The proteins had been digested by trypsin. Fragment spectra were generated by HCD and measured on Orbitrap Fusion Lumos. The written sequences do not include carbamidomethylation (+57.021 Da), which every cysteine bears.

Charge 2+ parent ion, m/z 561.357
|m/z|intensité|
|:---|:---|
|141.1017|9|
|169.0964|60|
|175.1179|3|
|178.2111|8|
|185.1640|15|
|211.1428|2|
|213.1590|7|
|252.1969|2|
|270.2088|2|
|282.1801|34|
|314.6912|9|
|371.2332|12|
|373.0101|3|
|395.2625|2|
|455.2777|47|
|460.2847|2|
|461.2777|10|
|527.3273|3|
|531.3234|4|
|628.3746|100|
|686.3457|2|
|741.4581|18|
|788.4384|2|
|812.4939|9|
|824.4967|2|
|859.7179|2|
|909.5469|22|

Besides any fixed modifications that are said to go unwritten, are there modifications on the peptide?
No modifications to list.

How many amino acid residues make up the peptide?
11 residues.

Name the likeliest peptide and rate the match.
1) LVPALPASVVR (prob. 99%)

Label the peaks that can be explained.
175.1179 y1 +R | 460.2847 y4 +SVV | 531.3234 y5 +A | 628.3746 y6 +P | 314.6912 y6^2+ | 741.4581 y7 +L | 371.2332 y7^2+ | 812.4939 y8 +A | 909.5469 y9 +P | 455.2777 y9^2+ | 213.1590 b2 +LV | 185.1640 a2 | 141.1017 int(PA-28) | 169.0964 int(PA) | 211.1428 int(LP) | 282.1801 int(PAL)